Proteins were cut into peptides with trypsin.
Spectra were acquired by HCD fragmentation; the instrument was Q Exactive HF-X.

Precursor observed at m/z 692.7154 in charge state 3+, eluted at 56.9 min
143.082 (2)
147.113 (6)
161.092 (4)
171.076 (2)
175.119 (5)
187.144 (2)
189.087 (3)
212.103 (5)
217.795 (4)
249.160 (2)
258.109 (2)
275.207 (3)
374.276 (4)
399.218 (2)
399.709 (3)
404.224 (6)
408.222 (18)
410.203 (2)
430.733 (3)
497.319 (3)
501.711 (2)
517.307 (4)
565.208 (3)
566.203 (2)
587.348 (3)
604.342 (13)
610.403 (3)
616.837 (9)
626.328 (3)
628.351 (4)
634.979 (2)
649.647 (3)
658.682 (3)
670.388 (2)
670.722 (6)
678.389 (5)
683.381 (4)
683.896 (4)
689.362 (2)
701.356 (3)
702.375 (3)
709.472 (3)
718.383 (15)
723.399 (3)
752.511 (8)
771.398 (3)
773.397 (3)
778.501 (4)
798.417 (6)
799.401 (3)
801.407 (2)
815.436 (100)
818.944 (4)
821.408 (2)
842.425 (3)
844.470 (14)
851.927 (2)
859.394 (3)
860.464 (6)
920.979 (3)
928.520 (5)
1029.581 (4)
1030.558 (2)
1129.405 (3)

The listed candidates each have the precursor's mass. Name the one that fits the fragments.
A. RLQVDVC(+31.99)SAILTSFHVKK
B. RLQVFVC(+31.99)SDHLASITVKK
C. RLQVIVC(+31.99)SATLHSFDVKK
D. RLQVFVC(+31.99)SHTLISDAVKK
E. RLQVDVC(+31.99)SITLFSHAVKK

C. Series b and y, matched ions: 6 for A, 8 for B, 13 for C, 6 for D and 6 for E.

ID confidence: 0.90
Ions assigned: 844.47 is b7+; 616.84 is y11++; 147.11 is y1+; 860.46 is y7+; 374.28 is y3+; 723.40 is y6+; 709.47 is b6+; 610.40 is b5+; 497.32 is b4+; 430.73 is y7++; 275.21 is y2+; 851.93 is b15++; 249.16 is b4++